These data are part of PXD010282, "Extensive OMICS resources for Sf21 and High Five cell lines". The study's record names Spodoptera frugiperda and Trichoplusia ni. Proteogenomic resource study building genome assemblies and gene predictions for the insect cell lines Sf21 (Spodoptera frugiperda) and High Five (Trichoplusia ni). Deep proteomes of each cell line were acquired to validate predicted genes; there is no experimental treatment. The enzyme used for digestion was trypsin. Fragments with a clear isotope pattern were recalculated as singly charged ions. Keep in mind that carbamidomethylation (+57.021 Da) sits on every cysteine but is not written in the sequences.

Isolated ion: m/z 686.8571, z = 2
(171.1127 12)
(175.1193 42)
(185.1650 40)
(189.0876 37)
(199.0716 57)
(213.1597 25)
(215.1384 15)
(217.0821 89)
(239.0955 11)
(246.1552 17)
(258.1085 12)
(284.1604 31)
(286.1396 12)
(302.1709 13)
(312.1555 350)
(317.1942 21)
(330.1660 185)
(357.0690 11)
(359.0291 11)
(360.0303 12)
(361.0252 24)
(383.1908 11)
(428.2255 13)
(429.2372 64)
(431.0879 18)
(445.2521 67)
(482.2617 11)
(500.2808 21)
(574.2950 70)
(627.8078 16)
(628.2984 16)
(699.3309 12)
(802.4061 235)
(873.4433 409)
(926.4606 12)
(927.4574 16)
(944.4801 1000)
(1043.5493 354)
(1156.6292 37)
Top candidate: DTLVAADLEQAAR - high, 99%
Monoisotopic mass: 1371.6994 Da; Precursor mass error: +0.2 ppm; Bonds covered: 10 of 12; Protein match: Structural maintenance of chromosomes protein (LOC113499145, A0A7E5W3U5); Protein positions: 704-716; Protein's organism: Trichoplusia ni; Order not shown by the fragments: D1-T2, D7-L8
Peak annotations: y1 (175.1193) | y2 (246.1552) | y3 (317.1942) | y4 (445.2521) | y5 (574.2950) | y7 (802.4061) | y8 (873.4433) | y9 (944.4801) | y10 (1043.5493) | y11 (1156.6292) | b2 (217.0821) | b3 (330.1660) | b4 (429.2372) | y4-NH3 (428.2255) | y9-NH3 (927.4574) | b2-H2O (199.0716) | b3-H2O (312.1555) | b5-H2O (482.2617) | a2 (189.0876) | a3 (302.1709) | internal-VA (171.1127) | internal-LV-CO (185.1650) | internal-LV (213.1597) | internal-TL (215.1384) | internal-EQ (258.1085)